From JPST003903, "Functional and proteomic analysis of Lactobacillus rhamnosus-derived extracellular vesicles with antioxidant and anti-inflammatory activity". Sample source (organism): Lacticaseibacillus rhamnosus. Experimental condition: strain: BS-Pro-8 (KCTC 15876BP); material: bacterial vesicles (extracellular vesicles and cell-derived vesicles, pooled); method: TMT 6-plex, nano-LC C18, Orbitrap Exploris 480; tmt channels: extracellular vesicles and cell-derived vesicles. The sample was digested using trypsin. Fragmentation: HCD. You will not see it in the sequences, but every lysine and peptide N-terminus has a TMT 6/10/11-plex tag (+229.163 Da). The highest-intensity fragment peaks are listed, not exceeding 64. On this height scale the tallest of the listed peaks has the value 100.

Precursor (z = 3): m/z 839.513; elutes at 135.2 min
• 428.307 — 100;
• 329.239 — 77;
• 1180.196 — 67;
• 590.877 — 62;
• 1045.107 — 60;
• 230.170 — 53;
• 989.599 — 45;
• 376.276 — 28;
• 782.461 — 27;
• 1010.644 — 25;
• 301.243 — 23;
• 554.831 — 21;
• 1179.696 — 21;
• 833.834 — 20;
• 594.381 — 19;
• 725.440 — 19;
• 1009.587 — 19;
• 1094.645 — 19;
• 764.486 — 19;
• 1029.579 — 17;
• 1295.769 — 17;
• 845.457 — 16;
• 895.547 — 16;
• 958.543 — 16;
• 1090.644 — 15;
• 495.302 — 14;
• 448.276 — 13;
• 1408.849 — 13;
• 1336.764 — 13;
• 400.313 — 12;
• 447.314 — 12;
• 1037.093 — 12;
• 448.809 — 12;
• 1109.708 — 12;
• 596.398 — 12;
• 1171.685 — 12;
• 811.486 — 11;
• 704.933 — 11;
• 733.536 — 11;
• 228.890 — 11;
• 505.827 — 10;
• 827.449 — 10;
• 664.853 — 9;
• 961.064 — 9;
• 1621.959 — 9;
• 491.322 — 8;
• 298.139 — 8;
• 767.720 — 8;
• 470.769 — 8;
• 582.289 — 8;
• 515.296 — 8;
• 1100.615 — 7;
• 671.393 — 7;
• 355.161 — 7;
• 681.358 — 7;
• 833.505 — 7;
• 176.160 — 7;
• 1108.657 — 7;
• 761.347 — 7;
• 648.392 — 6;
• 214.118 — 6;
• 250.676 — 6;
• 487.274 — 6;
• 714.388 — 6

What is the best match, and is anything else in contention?
1) VVPAEGINVLDAVNYKK - 0.99

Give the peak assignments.
214.118 int(NV); 230.170 cleaved tag; 298.139 int(PAE); 301.243 a1; 329.239 b1; 355.161 int(PAEG); 376.276 y1; 400.313 a2; 428.307 b2; 505.827 y4 2+; 582.289 int(PAEGIN); 590.877 y6 2+; 596.398 b4; 648.392 y7 2+; 704.933 y8 2+; 725.440 b5; 733.536 y2; 782.461 b6; 811.486 y10 2+; 833.505 precursor-H2O 3+; 833.834 precursor-NH3 3+; 895.547 b7; 961.064 y13 2+; 1009.587 b8; 1010.644 y4; 1045.107 y15 2+; 1090.644 b9-H2O; 1094.645 y16 2+; 1108.657 b9; 1109.708 y5; 1295.769 y7; 1336.764 b11; 1408.849 y8; 1621.959 y10
Further peaks fit a co-eluting peptide: VLNDSSIAANNVTPQGLFAK (3+, m/z 839.81): 447.314 y2; 594.381 y3; 671.393 b4; 764.486 y5; 845.457 b6; 958.543 b7; 989.599 y7; 1029.579 b8; 1100.615 b9